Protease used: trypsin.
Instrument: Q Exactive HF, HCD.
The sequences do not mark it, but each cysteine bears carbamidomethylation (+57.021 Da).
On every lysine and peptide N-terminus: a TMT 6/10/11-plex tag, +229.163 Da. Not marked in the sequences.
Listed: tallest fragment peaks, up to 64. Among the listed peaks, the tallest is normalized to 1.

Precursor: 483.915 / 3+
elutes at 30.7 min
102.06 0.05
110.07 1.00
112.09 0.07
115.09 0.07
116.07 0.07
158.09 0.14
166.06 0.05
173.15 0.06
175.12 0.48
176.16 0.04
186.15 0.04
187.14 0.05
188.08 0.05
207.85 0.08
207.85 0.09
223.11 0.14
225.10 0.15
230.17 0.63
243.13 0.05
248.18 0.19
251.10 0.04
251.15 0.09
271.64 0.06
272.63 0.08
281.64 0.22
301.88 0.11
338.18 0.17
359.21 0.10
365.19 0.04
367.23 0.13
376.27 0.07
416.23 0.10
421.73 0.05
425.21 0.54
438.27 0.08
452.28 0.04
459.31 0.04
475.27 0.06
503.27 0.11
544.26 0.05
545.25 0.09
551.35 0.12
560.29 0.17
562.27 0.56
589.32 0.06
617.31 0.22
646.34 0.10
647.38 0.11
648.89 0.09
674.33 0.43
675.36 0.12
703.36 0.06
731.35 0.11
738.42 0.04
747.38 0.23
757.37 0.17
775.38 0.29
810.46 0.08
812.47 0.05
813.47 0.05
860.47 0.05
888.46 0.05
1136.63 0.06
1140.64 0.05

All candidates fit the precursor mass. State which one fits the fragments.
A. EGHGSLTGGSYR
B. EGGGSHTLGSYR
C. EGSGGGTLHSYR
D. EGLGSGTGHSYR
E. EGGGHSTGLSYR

C: EGSGGGTLHSYR. Matched b and y ions stand at 5 for A, 6 for B, 14 for C, 8 for D and 5 for E.

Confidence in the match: 0.99
Annotation: {"175.12": "y1", "338.18": "y2", "425.21": "y3", "562.27": "y4", "281.64": "y4^2+", "675.36": "y5", "359.21": "b1", "416.23": "b2", "503.27": "b3", "560.29": "b4", "617.31": "b5", "674.33": "b6", "775.38": "b7", "888.46": "b8", "158.09": "y1-NH3", "544.26": "y4-H2O", "545.25": "y4-NH3", "272.63": "y4-H2O^2+", "757.37": "b7-H2O", "475.27": "a3", "589.32": "a5", "646.34": "a6", "747.38": "a7", "860.47": "a8", "223.11": "SY-CO internal", "225.10": "HS internal", "251.10": "SY internal", "251.15": "LH internal", "102.06": "imm. E", "110.07": "imm. H", "112.09": "imm. R-NH3", "230.17": "intact tag"}